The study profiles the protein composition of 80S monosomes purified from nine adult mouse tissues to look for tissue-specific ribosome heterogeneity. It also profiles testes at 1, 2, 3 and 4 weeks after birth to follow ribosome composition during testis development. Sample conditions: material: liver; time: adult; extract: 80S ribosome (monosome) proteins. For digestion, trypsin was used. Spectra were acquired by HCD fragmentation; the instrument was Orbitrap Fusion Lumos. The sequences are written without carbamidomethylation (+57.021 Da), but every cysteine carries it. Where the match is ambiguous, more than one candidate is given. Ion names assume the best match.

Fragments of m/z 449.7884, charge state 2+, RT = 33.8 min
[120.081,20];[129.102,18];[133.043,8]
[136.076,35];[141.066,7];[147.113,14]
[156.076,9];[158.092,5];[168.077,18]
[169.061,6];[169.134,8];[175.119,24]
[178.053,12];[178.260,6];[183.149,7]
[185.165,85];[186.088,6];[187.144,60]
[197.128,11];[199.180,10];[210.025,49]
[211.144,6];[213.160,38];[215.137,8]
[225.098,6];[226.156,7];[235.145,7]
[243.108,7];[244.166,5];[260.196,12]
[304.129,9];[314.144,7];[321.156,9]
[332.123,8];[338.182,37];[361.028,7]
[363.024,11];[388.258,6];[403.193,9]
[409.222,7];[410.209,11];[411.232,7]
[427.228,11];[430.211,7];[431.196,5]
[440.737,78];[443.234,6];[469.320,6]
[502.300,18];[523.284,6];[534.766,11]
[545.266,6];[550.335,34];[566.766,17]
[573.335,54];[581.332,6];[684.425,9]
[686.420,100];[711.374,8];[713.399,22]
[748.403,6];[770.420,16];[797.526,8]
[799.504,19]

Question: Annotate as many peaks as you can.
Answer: 147.113 -> y1, 260.196 -> y2, 388.258 -> y4, 502.300 -> y5, 573.335 -> y6, 686.420 -> y7, 799.504 -> y8, 213.160 -> b2, 129.102 -> y1-H2O, 550.335 -> b6-H2O, 185.165 -> a2, 243.108 -> int(ANG), 314.144 -> int(ANGA)

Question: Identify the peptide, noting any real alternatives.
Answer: {"VLIANGALK": 0.99}

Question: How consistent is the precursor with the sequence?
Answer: -2.8 ppm, based on a calculated m/z of 449.7897.

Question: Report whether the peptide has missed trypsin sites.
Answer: No.

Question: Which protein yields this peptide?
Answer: ATP-binding cassette sub-family A member 6 (Abca6, Q8K441), residues 684 to 692.